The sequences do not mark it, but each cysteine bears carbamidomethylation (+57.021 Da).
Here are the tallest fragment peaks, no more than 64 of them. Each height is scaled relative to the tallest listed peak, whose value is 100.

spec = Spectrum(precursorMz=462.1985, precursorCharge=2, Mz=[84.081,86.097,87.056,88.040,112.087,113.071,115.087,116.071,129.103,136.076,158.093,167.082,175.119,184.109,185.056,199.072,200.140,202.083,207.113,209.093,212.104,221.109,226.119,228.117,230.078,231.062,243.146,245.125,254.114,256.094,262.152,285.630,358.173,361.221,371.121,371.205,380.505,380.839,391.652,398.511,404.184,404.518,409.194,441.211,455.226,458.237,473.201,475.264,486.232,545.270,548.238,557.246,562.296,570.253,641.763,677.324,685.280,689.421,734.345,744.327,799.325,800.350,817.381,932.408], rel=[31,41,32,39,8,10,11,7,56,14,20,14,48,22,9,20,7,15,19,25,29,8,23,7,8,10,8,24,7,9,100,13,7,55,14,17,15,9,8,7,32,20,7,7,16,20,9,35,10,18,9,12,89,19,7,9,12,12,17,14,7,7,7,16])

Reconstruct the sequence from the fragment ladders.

From precursor m/z 462.1985 and charge 2+, the neutral mass comes to 922.382 Da.

y series (read from the C-terminus; start 19.018, water plus a proton):
y1 175.119: +156.101 = R
y2 262.152: +87.033 = S
y3 361.221: +99.069 = V
y4 475.264: +114.043 = N
y5 562.296: +87.032 = S
y6 677.324: +115.028 = D
y7 734.345: +57.021 = G
Mass difference, last y ion to MH+: 189.04 = M(+15.99) with the terminal +42.01

It matches (ac)-M(ox)GDSNVSR, which is 922.381 Da by calculation.

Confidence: 0.99
Annotated peaks:
87.056 imm. N
88.040 imm. D
112.087 imm. R-NH3
158.093 y1-NH3+
175.119 y1+
245.125 y2-NH3+
262.152 y2+
361.221 y3+
458.237 y4-NH3+
475.264 y4+
545.270 y5-NH3+
562.296 y5+
677.324 y6+
685.280 b7-CH4SO+
734.345 y7+